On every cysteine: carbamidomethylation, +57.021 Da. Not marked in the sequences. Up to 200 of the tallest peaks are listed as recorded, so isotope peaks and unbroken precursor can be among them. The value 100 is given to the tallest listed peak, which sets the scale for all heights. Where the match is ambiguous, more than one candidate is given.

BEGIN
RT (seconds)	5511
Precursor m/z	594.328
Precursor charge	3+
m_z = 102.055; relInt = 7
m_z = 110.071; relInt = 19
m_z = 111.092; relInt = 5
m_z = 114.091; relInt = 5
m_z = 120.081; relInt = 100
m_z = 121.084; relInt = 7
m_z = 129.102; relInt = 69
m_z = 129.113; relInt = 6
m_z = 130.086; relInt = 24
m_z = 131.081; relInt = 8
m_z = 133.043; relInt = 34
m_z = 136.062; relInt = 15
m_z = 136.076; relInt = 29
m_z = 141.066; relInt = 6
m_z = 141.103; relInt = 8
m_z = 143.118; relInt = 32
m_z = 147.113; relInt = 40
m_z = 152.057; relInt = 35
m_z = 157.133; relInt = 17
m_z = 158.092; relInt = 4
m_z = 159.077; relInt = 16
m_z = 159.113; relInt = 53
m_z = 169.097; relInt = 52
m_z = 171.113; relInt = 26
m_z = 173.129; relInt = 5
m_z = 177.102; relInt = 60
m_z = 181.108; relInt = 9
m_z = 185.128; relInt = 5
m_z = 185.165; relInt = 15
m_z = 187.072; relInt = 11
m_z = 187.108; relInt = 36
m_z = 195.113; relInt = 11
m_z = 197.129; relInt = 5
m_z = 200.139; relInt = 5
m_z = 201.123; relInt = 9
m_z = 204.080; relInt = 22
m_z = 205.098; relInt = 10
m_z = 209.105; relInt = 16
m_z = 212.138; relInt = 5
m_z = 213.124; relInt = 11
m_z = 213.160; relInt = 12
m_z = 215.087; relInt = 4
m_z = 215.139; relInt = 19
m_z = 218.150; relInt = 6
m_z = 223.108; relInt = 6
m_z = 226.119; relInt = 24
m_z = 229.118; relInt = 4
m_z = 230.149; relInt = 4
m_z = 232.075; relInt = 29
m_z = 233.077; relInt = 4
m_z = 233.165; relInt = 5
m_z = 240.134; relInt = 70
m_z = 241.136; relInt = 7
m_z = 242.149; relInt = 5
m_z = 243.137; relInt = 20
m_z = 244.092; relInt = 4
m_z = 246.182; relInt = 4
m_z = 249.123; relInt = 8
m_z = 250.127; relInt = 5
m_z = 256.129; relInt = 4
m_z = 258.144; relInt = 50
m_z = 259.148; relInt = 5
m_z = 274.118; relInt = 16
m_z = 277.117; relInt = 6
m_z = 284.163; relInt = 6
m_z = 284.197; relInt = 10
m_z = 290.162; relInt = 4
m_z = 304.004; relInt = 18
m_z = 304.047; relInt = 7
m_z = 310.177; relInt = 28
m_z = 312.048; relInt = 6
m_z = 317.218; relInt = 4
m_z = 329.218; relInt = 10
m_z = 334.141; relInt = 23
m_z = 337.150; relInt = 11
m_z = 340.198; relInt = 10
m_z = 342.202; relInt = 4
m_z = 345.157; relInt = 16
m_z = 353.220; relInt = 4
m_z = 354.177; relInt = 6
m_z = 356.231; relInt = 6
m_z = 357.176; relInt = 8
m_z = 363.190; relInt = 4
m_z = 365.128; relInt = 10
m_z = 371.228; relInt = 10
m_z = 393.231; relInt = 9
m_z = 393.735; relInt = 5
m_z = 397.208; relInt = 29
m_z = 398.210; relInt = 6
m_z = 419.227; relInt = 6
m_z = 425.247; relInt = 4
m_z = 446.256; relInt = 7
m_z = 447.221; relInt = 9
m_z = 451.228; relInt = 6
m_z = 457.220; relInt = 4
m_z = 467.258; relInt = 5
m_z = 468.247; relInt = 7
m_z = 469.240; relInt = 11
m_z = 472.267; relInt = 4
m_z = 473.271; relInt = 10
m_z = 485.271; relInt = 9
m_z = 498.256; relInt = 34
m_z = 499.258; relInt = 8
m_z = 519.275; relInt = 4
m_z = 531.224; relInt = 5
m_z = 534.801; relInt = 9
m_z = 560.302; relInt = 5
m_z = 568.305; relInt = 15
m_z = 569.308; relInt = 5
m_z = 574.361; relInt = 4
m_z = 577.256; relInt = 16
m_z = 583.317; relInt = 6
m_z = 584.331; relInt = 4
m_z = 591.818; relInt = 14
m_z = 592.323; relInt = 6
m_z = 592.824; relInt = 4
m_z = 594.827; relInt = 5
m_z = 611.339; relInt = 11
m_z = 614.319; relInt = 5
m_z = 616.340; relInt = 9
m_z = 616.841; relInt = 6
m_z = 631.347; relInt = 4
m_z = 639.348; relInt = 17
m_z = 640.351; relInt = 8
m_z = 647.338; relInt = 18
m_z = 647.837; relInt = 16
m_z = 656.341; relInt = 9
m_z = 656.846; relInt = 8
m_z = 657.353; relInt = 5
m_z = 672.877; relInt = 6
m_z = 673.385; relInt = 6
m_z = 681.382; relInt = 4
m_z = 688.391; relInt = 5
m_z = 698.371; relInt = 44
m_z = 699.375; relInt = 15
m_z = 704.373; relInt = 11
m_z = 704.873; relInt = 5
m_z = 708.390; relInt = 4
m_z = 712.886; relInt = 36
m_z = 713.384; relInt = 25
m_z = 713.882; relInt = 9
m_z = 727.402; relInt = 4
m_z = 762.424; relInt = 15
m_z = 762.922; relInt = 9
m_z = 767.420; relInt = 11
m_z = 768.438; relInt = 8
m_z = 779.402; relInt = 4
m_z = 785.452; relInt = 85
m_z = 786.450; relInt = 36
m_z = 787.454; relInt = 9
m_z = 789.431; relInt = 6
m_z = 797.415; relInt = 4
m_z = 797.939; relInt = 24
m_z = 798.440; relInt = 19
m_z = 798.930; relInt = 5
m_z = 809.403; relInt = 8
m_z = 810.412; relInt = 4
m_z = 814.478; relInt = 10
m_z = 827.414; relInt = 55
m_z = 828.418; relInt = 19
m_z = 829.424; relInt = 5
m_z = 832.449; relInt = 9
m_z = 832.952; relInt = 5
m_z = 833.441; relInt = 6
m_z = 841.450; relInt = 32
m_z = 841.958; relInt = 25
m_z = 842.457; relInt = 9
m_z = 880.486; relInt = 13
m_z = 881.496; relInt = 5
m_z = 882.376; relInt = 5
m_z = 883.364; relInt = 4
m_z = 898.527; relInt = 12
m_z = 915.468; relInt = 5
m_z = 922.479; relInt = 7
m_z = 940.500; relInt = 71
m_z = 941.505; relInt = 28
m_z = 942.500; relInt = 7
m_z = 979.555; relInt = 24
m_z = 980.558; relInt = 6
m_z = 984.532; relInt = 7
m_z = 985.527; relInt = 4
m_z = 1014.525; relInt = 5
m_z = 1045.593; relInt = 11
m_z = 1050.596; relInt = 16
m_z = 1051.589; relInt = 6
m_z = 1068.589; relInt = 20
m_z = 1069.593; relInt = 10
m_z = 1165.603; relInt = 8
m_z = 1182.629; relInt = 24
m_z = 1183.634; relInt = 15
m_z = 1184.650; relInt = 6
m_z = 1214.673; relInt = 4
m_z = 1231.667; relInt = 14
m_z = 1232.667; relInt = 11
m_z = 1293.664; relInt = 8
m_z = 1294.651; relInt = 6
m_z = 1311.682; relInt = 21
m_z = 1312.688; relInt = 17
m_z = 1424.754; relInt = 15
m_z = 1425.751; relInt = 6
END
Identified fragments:
| m/z | ion |
|---|---|
| 147.113 | y1 |
| 310.177 | y2 |
| 397.208 | y3 |
| 498.256 | y4 |
| 611.339 | y5 |
| 698.371 | y6 |
| 827.414 | y7 |
| 940.500 | y8 |
| 1068.589 | y9 |
| 534.801 | y9++ |
| 1182.629 | y10 |
| 591.818 | y10++ |
| 1311.682 | y11 |
| 656.341 | y11++ |
| 1424.754 | y12 |
| 712.886 | y12++ |
| 762.424 | y13++ |
| 797.939 | y14++ |
| 841.450 | y15++ |
| 187.108 | b2 |
| 258.144 | b3 |
| 129.102 | y1-H2O |
| 130.086 | y1-NH3 |
| 809.403 | y7-H2O |
| 922.479 | y8-H2O |
| 1050.596 | y9-H2O |
| 1165.603 | y10-NH3 |
| 1293.664 | y11-H2O |
| 1294.651 | y11-NH3 |
| 647.338 | y11-H2O++ |
| 704.373 | y12-NH3++ |
| 789.431 | y14-NH3++ |
| 832.449 | y15-H2O++ |
| 169.097 | b2-H2O |
| 240.134 | b3-H2O |
| 727.402 | b14-H2O++ |
| 159.113 | a2 |
| 230.149 | a3 |
| 131.081 | int. SA-CO |
| 141.066 | int. SA-H2O |
| 143.118 | int. AV-CO |
| 159.077 | int. SA |
| 171.113 | int. AV |
| 173.129 | int. SL-CO |
| 185.165 | int. VL-CO |
| 197.129 | int. LT-H2O |
| 201.123 | int. SL |
| 213.160 | int. VL |
| 215.139 | int. LT |
| 244.092 | int. EN |
| 284.197 | int. AVL |
| 342.202 | int. VLE |
| 353.220 | int. KLE-H2O |
| 356.231 | int. NKL |
| 357.176 | int. LEN |
| 371.228 | int. KLE |
| 485.271 | int. LENK |
| 102.055 | imm E |
| 136.076 | imm Y |
| 241.136 | b3-H2O isotope |
| 259.148 | b3 isotope |
| 398.210 | y3 isotope |
| 499.258 | y4 isotope |
| 592.323 | y10++ isotope |
| 592.824 | y10++ 2nd isotope |
| 647.837 | y11-H2O++ isotope |
| 656.846 | y11++ isotope |
| 657.353 | y11++ 2nd isotope |
| 699.375 | y6 isotope |
| 704.873 | y12-NH3++ isotope |
| 713.384 | y12++ isotope |
| 713.882 | y12++ 2nd isotope |
| 762.922 | y13++ isotope |
| 798.440 | y14++ isotope |
| 810.412 | y7-H2O isotope |
| 828.418 | y7 isotope |
| 829.424 | y7 2nd isotope |
| 832.952 | y15-H2O++ isotope |
| 841.958 | y15++ isotope |
| 842.457 | y15++ 2nd isotope |
| 941.505 | y8 isotope |
| 942.500 | y8 2nd isotope |
| 1069.593 | y9 isotope |
| 1183.634 | y10 isotope |
| 1312.688 | y11 isotope |
| 1425.751 | y12 isotope |
Sequence: VSAVLENKLESLTSYK
How sure: almost certain
Molecular formula: C79H133N19O27
Calculated monoisotopic mass: 1779.9618 Da
Intensity explained: 55%
Cleavages seen: 15 of 15
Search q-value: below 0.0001
Taxon: Helicobacter cinaedi
Residues the ladder does not order: none

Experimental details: This one is from Helicobacter cinaedi CCUG 18818 = ATCC BAA-847. Sample details: strain: ATCC BAA-847. Protease: trypsin. Spectra were acquired on Q Exactive HF.